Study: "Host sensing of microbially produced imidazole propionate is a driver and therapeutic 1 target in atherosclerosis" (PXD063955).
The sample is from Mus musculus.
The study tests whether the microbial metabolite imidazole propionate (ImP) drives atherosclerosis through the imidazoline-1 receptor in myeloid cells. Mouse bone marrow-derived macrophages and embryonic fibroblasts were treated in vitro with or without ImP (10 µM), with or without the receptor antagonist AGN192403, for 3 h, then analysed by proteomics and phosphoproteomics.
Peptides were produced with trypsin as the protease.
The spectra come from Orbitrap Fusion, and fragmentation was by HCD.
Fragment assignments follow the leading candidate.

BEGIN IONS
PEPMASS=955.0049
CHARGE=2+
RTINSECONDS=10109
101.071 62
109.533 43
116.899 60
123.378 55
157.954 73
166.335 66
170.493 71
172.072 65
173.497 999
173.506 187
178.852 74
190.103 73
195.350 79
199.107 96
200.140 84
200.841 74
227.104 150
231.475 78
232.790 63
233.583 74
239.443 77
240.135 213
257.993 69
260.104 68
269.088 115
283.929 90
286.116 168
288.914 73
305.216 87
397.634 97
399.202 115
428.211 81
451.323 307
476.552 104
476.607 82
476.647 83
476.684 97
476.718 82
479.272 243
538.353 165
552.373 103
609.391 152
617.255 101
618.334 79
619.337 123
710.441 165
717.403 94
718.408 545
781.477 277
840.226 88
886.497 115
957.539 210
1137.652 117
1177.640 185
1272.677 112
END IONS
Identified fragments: y1 = 451.323, y5 = 781.477, b3 = 286.116, y4 = 710.441, y2 = 538.353, y3 = 609.391, y9 = 1137.652, b4 = 399.202, b3-NH3 = 269.088, internal PEFGDA = 617.255, cleaved tag = 305.216, b2 = 172.072
Likeliest peptide: NGNLPEFGDAIATASK(+304.21)
Conf.: confident
Modifications: a TMTpro tag on K16
Precursor mass error: +2.0 ppm
Matched intensity: 25%
Backbone bonds with an ion: 9 of 15
From protein: Talin-1 (Tln1, P26039)
Species: Mus musculus
Observed mass: 1907.995 Da